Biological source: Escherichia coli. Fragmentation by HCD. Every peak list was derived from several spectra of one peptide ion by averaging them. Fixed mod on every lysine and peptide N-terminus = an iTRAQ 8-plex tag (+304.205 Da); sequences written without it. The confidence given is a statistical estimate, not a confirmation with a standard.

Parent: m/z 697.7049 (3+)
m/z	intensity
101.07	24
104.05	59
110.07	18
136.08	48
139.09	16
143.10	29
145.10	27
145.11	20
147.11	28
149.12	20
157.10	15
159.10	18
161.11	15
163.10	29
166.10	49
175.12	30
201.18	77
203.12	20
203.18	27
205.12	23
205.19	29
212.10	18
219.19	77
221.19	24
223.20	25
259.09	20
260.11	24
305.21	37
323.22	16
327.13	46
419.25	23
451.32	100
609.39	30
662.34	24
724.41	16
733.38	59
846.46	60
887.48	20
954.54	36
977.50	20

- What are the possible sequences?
  - NAGDAIMQVYDGTK (confident)

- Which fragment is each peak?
  - 101.07: Q immonium
- 104.05: M immonium
- 136.08: Y immonium
- 305.21: intact tag
- 419.25: b1
- 451.32: y1
- 609.39: y3
- 662.34: b4
- 724.41: y4
- 733.38: b5
- 846.46: b6
- 887.48: y5
- 977.50: b7